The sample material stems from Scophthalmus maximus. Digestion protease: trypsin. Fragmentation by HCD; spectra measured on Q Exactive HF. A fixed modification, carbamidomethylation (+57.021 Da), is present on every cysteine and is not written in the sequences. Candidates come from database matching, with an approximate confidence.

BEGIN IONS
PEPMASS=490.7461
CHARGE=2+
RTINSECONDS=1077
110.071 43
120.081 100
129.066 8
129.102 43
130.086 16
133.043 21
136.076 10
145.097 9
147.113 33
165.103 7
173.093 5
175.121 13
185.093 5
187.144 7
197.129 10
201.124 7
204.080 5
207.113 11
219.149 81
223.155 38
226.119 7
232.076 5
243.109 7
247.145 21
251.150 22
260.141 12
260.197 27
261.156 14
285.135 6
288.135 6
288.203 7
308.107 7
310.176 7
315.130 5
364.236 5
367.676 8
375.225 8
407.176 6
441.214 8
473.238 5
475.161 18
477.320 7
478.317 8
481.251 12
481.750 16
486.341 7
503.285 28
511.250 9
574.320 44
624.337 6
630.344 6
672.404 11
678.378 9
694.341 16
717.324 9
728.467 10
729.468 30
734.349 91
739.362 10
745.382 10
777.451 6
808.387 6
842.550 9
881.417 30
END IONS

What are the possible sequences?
{"VFCAGADLK": "99%"}

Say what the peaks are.
120.08  imm. F
129.07  internal AG
129.10  y1-H2O
130.09  y1-NH3
133.04  imm. C(cam)
147.11  y1
204.08  internal CA-CO
219.15  a2
232.08  internal CA
247.15  b2
260.20  y2
308.11  internal FC
315.13  internal AGAD
367.68  y7++
375.23  y3
407.18  b3
441.21  y8++
503.29  y5
574.32  y6
717.32  y7-NH3
734.35  y7
881.42  y8

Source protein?
Enoyl CoA hydratase domain containing 2 (ECHDC2, A0A2U9C8V2), residues 116 to 124.

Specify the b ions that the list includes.
b2 and b3.

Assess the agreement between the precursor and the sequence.
By calculation the m/z is 490.7471, which means an error of -2.1 ppm.

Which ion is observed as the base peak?
m/z 120.081 is assigned as imm. F, that is, the immonium ion of phenylalanine.